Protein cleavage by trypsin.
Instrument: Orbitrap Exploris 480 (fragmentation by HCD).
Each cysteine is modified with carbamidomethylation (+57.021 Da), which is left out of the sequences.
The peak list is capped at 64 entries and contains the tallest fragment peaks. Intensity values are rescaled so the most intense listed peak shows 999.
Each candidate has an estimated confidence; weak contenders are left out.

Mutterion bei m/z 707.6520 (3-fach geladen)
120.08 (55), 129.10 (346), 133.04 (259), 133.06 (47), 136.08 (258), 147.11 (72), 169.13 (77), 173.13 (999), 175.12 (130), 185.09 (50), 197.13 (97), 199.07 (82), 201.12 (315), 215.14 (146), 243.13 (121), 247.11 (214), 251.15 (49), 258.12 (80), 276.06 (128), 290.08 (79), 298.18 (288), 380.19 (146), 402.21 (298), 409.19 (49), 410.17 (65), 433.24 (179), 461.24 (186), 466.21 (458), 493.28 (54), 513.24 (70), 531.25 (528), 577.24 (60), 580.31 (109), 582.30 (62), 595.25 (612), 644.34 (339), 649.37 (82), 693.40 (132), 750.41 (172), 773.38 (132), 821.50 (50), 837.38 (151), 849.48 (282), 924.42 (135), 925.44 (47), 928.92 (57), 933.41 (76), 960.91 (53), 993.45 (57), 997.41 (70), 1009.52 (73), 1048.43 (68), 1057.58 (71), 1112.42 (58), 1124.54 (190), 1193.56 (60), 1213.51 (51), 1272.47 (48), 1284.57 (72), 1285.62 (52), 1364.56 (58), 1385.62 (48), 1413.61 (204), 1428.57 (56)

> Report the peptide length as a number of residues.
Residue count: 18.

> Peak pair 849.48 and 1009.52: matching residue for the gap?
That is a gap of 160.04, so it matches cysteine (C) with carbamidomethylation (residue mass 160.03).

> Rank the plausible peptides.
SILEHLGVCDCEIEGSM(ox)R
Match confidence: confident, 99%
Lower-ranked matches: n/a

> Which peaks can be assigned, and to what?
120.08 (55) n/a, 129.10 (346) n/a, 133.04 (259) Imm-C(cam), 133.06 (47) n/a, 136.08 (258) n/a, 147.11 (72) n/a, 169.13 (77) n/a, 173.13 (999) a2, 175.12 (130) y1, 185.09 (50) n/a, 197.13 (97) n/a, 199.07 (82) n/a, 201.12 (315) b2, 215.14 (146) LE-CO internal, 243.13 (121) LE internal, 247.11 (214) n/a, 251.15 (49) HL internal, 258.12 (80) n/a, 276.06 (128) CD internal, 290.08 (79) CE internal, 298.18 (288) n/a, 380.19 (146) LEH internal, 402.21 (298) y4-CH4SO, 409.19 (49) y3, 410.17 (65) n/a, 433.24 (179) n/a, 461.24 (186) n/a, 466.21 (458) y4, 493.28 (54) ILEH internal, 513.24 (70) n/a, 531.25 (528) y5-CH4SO, 577.24 (60) y5-H2O, 580.31 (109) b5, 582.30 (62) n/a, 595.25 (612) y5, 644.34 (339) y6-CH4SO, 649.37 (82) n/a, 693.40 (132) n/a, 750.41 (172) b7, 773.38 (132) y7-CH4SO, 821.50 (50) n/a, 837.38 (151) y7, 849.48 (282) b8, 924.42 (135) n/a, 925.44 (47) n/a, 928.92 (57) y16-CH4SO(2+), 933.41 (76) y8-CH4SO, 960.91 (53) y16(2+), 993.45 (57) n/a, 997.41 (70) y8, 1009.52 (73) b9, 1048.43 (68) y9-CH4SO, 1057.58 (71) n/a, 1112.42 (58) n/a, 1124.54 (190) b10, 1193.56 (60) n/a, 1213.51 (51) n/a, 1272.47 (48) y10, 1284.57 (72) b11, 1285.62 (52) n/a, 1364.56 (58) y12-CH4SO, 1385.62 (48) a12, 1413.61 (204) b12, 1428.57 (56) y12

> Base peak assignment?
m/z 173.13 is a2: the first 2 residues (SI), charge 1+, minus CO.